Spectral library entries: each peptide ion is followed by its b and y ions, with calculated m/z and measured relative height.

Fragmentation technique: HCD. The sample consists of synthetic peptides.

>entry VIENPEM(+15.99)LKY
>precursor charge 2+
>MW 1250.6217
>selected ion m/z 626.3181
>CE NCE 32
│ M/Z │ relative abundance │ Ion │
│ 182.081 │ 0.22 │ y1 │
│ 213.160 │ 0.76 │ b2 │
│ 310.176 │ 0.23 │ y2 │
│ 342.202 │ 0.15 │ b3 │
│ 398.699 │ 0.21 │ y6++ │
│ 423.260 │ 0.05 │ y3 │
│ 455.721 │ 0.06 │ y7++ │
│ 456.245 │ 0.07 │ b4 │
│ 520.242 │ 0.05 │ y8++ │
│ 535.781 │ 0.05 │ b9++ │
│ 570.296 │ 0.15 │ y4 │
│ 699.338 │ 0.11 │ y5 │
│ 796.391 │ 1.00 │ y6 │
│ 910.434 │ 0.43 │ y7 │
│ 1039.476 │ 0.81 │ y8 │
│ 1152.561 │ 0.08 │ y9 │
END

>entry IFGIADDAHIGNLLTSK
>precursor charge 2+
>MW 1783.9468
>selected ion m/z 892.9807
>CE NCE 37
│ M/Z │ relative abundance │ Ion │
│ 147.113 │ 0.19 │ y1 │
│ 234.145 │ 0.35 │ y2 │
│ 261.160 │ 0.52 │ b2 │
│ 318.181 │ 1.00 │ b3 │
│ 335.193 │ 0.41 │ y3 │
│ 431.265 │ 0.03 │ b4 │
│ 448.277 │ 0.12 │ y4 │
│ 491.788 │ 0.04 │ y9++ │
│ 527.306 │ 0.02 │ y10++ │
│ 561.361 │ 0.05 │ y5 │
│ 612.804 │ 0.01 │ b12++ │
│ 642.333 │ 0.02 │ y12++ │
│ 675.404 │ 0.04 │ y6 │
│ 677.852 │ 0.03 │ y13++ │
│ 732.425 │ 0.39 │ y7 │
│ 762.904 │ 0.03 │ y15++ │
│ 803.393 │ 0.01 │ b8 │
│ 845.509 │ 0.19 │ y8 │
│ 940.452 │ 0.11 │ b9 │
│ 982.568 │ 0.13 │ y9 │
│ 1053.605 │ 0.10 │ y10 │
│ 1168.632 │ 0.05 │ y11 │
│ 1224.601 │ 0.07 │ b12 │
│ 1283.659 │ 0.06 │ y12 │
│ 1337.685 │ 0.05 │ b13 │
│ 1354.696 │ 0.10 │ y13 │
│ 1524.802 │ 0.04 │ y15 │
END

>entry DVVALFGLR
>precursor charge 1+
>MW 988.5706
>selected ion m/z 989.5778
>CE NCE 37
│ M/Z │ relative abundance │ Ion │
│ 175.119 │ 0.43 │ y1 │
│ 215.103 │ 0.48 │ b2 │
│ 288.203 │ 0.04 │ y2 │
│ 314.171 │ 1.00 │ b3 │
│ 345.224 │ 0.09 │ y3 │
│ 385.208 │ 0.85 │ b4 │
│ 492.293 │ 0.10 │ y4 │
│ 498.292 │ 0.15 │ b5 │
│ 605.377 │ 0.06 │ y5 │
│ 645.361 │ 0.02 │ b6 │
│ 676.414 │ 0.05 │ y6 │
│ 702.382 │ 0.04 │ b7 │
│ 775.482 │ 0.03 │ y7 │
│ 874.551 │ 0.44 │ y8 │
END

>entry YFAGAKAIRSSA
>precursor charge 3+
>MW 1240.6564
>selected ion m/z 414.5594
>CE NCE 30
│ M/Z │ relative abundance │ Ion │
│ 302.674 │ 0.01 │ y6++ │
│ 311.139 │ 0.07 │ b2 │
│ 366.722 │ 0.18 │ y7++ │
│ 402.240 │ 0.06 │ y8++ │
│ 420.220 │ 0.10 │ y4 │
│ 430.751 │ 0.47 │ y9++ │
│ 466.270 │ 1.00 │ y10++ │
│ 533.304 │ 0.27 │ y5 │
│ 539.804 │ 0.71 │ y11++ │
│ 604.341 │ 0.67 │ y6 │
│ 732.436 │ 0.22 │ y7 │
│ 803.473 │ 0.05 │ y8 │
│ 860.495 │ 0.15 │ y9 │
│ 931.532 │ 0.03 │ y10 │
END

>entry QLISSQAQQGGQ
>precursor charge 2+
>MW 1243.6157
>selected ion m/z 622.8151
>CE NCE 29
│ M/Z │ relative abundance │ Ion │
│ 147.076 │ 1.00 │ y1 │
│ 204.098 │ 0.35 │ y2 │
│ 242.150 │ 0.25 │ b2 │
│ 261.119 │ 0.33 │ y3 │
│ 355.234 │ 0.21 │ b3 │
│ 389.178 │ 0.36 │ y4 │
│ 442.266 │ 0.05 │ b4 │
│ 517.237 │ 0.12 │ y5 │
│ 529.298 │ 0.04 │ b5 │
│ 588.274 │ 0.09 │ y6 │
│ 657.357 │ 0.09 │ b6 │
│ 716.332 │ 0.01 │ y7 │
│ 728.394 │ 0.11 │ b7 │
│ 803.364 │ 0.04 │ y8 │
│ 856.452 │ 0.08 │ b8 │
│ 890.396 │ 0.03 │ y9 │
│ 984.511 │ 0.05 │ b9 │
│ 1041.532 │ 0.03 │ b10 │
│ 1098.554 │ 0.16 │ b11 │
END

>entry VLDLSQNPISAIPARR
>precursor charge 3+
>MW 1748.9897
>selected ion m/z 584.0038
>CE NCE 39
│ M/Z │ relative abundance │ Ion │
│ 175.119 │ 0.40 │ y1 │
│ 213.160 │ 0.31 │ b2 │
│ 250.159 │ 0.04 │ y4++ │
│ 328.187 │ 0.32 │ b3 │
│ 342.219 │ 0.02 │ y6++ │
│ 385.735 │ 0.02 │ y7++ │
│ 490.804 │ 0.49 │ y9++ │
│ 499.310 │ 0.26 │ y4 │
│ 547.825 │ 0.23 │ y10++ │
│ 611.854 │ 0.15 │ y11++ │
│ 655.370 │ 0.68 │ y12++ │
│ 656.361 │ 0.05 │ b6 │
│ 683.431 │ 0.06 │ y6 │
│ 711.912 │ 0.74 │ y13++ │
│ 769.426 │ 1.00 │ y14++ │
│ 770.463 │ 0.20 │ y7 │
│ 825.968 │ 0.21 │ y15++ │
│ 883.547 │ 0.06 │ y8 │
│ 980.600 │ 0.21 │ y9 │
│ 1094.643 │ 0.04 │ y10 │
END

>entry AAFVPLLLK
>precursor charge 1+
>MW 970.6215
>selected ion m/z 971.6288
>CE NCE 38
│ M/Z │ relative abundance │ Ion │
│ 143.081 │ 0.10 │ b2 │
│ 147.113 │ 0.19 │ y1 │
│ 260.197 │ 0.24 │ y2 │
│ 290.150 │ 1.00 │ b3 │
│ 373.281 │ 0.26 │ y3 │
│ 389.218 │ 0.11 │ b4 │
│ 486.271 │ 0.09 │ b5 │
│ 486.365 │ 0.07 │ y4 │
│ 583.418 │ 0.46 │ y5 │
│ 599.355 │ 0.03 │ b6 │
│ 682.486 │ 0.02 │ y6 │
│ 712.439 │ 0.01 │ b7 │
END

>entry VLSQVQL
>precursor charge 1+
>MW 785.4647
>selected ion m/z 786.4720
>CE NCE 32
│ M/Z │ relative abundance │ Ion │
│ 213.160 │ 1.00 │ b2 │
│ 260.160 │ 0.45 │ y2 │
│ 300.192 │ 0.20 │ b3 │
│ 359.229 │ 0.25 │ y3 │
│ 428.250 │ 1.00 │ b4 │
│ 527.319 │ 0.55 │ b5 │
│ 574.320 │ 0.04 │ y5 │
│ 655.377 │ 0.07 │ b6 │
END

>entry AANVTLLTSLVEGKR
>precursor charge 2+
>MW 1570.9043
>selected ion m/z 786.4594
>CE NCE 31
│ M/Z │ relative abundance │ Ion │
│ 143.081 │ 0.07 │ b2 │
│ 175.119 │ 0.12 │ y1 │
│ 257.124 │ 0.59 │ b3 │
│ 356.193 │ 0.21 │ b4 │
│ 360.235 │ 0.14 │ y3 │
│ 457.241 │ 0.20 │ b5 │
│ 489.278 │ 0.13 │ y4 │
│ 501.801 │ 0.03 │ y9++ │
│ 558.343 │ 0.04 │ y10++ │
│ 570.325 │ 0.14 │ b6 │
│ 588.346 │ 0.16 │ y5 │
│ 608.867 │ 0.13 │ y11++ │
│ 658.401 │ 0.08 │ y12++ │
│ 683.409 │ 0.09 │ b7 │
│ 701.430 │ 0.13 │ y6 │
│ 715.422 │ 0.14 │ y13++ │
│ 750.941 │ 0.04 │ y14++ │
│ 784.456 │ 0.05 │ b8 │
│ 788.462 │ 0.42 │ y7 │
│ 871.488 │ 0.03 │ b9 │
│ 889.510 │ 1.00 │ y8 │
│ 984.572 │ 0.03 │ b10 │
│ 1002.594 │ 0.93 │ y9 │
│ 1115.678 │ 0.61 │ y10 │
│ 1216.726 │ 1.00 │ y11 │
│ 1315.794 │ 0.09 │ y12 │
│ 1429.837 │ 0.01 │ y13 │
END

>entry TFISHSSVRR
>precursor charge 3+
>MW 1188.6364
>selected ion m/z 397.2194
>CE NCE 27
│ M/Z │ relative abundance │ Ion │
│ 175.119 │ 0.04 │ y1 │
│ 249.123 │ 0.10 │ b2 │
│ 302.680 │ 0.01 │ y5++ │
│ 362.207 │ 0.01 │ b3 │
│ 371.209 │ 0.07 │ y6++ │
│ 414.725 │ 0.43 │ y7++ │
│ 471.267 │ 1.00 │ y8++ │
│ 544.802 │ 0.17 │ y9++ │
│ 604.353 │ 0.02 │ y5 │
END

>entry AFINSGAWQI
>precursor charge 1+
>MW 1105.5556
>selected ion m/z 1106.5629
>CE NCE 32
│ M/Z │ relative abundance │ Ion │
│ 219.113 │ 1.00 │ b2 │
│ 260.160 │ 0.55 │ y2 │
│ 332.197 │ 0.30 │ b3 │
│ 446.240 │ 0.65 │ y3 │
│ 533.272 │ 0.28 │ b5 │
│ 590.293 │ 0.36 │ b6 │
│ 661.330 │ 0.52 │ y6 │
│ 847.410 │ 0.39 │ b8 │
│ 975.468 │ 0.24 │ b9 │
END

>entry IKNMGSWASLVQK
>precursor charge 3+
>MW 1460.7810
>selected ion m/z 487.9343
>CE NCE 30
│ M/Z │ relative abundance │ Ion │
│ 147.113 │ 0.17 │ y1 │
│ 242.186 │ 0.06 │ b2 │
│ 244.166 │ 0.04 │ y4++ │
│ 275.171 │ 0.30 │ y2 │
│ 287.682 │ 0.03 │ y5++ │
│ 323.200 │ 0.02 │ y6++ │
│ 356.229 │ 0.05 │ b3 │
│ 374.240 │ 0.41 │ y3 │
│ 409.205 │ 0.04 │ b7++ │
│ 416.240 │ 0.01 │ y7++ │
│ 487.324 │ 0.28 │ y4 │
│ 488.267 │ 0.97 │ y9++ │
│ 544.291 │ 0.05 │ b5 │
│ 544.781 │ 0.03 │ b10++ │
│ 574.356 │ 1.00 │ y5 │
│ 631.323 │ 0.21 │ b6 │
│ 645.393 │ 0.87 │ y6 │
│ 674.856 │ 0.24 │ y12++ │
│ 817.403 │ 0.10 │ b7 │
│ 831.472 │ 0.10 │ y7 │
│ 918.504 │ 0.01 │ y8 │
END

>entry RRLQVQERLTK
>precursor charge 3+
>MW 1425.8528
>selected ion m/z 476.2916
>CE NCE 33
│ M/Z │ relative abundance │ Ion │
│ 147.113 │ 1.00 │ y1 │
│ 157.108 │ 0.11 │ b2++ │
│ 213.650 │ 0.06 │ b3++ │
│ 248.160 │ 0.17 │ y2 │
│ 277.680 │ 0.14 │ b4++ │
│ 313.210 │ 0.22 │ b2 │
│ 327.214 │ 0.05 │ b5++ │
│ 391.243 │ 0.20 │ b6++ │
│ 426.294 │ 0.26 │ b3 │
│ 437.261 │ 0.06 │ y7++ │
│ 455.764 │ 0.32 │ b7++ │
│ 517.346 │ 0.09 │ y4 │
│ 533.815 │ 0.05 │ b8++ │
│ 590.357 │ 0.05 │ b9++ │
│ 640.881 │ 0.11 │ b10++ │
│ 646.388 │ 0.28 │ y5 │
│ 774.447 │ 0.32 │ y6 │
│ 873.515 │ 0.12 │ y7 │
│ 1114.658 │ 0.06 │ y9 │
END